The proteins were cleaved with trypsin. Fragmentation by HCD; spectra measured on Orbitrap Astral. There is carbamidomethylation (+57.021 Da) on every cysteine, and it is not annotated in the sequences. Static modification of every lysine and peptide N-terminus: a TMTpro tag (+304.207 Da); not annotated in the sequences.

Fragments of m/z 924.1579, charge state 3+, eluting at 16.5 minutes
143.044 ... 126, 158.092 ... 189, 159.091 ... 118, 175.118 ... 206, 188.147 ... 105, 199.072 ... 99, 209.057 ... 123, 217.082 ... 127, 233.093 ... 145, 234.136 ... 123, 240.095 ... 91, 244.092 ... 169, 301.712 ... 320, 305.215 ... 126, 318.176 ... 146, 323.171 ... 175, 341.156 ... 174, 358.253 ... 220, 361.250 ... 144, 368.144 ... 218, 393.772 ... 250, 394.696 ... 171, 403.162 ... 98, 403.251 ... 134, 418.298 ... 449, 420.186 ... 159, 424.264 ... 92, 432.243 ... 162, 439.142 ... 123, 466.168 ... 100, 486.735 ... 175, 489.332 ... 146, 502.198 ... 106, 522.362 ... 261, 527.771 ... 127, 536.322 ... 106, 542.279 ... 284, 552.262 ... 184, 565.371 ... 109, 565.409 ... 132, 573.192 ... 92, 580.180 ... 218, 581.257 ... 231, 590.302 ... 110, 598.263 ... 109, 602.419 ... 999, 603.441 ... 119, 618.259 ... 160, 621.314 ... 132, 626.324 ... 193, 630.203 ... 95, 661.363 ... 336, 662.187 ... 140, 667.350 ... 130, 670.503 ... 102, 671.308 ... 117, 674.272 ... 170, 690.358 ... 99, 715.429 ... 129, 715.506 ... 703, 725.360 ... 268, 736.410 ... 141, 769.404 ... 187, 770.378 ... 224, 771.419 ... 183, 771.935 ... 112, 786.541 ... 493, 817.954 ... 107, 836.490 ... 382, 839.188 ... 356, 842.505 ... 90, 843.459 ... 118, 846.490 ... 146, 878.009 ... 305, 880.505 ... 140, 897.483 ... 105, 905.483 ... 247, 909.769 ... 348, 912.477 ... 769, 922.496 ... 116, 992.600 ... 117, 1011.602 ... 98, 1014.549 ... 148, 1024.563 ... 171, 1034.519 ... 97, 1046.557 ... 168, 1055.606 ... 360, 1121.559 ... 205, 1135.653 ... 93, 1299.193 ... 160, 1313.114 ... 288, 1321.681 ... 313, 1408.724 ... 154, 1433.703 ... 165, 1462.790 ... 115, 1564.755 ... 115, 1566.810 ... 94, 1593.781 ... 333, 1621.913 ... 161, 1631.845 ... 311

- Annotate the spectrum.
  158.092 (y1-NH3) | 175.118 (y1) | 305.215 (whole tag) | 418.298 (b1) | 489.332 (b2) | 602.419 (b3) | 661.363 (y6) | 715.506 (b4) | 725.360 (y13++) | 786.541 (b5) | 905.483 (y8) | 1034.519 (y9) | 1121.559 (y10) | 1321.681 (y12) | 1564.755 (y14)

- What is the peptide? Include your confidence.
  {"LAILAEQYDQSISEMLSSQALR": 0.99}

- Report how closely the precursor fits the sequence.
  The error is -0.9 ppm relative to the theoretical m/z of 924.1587.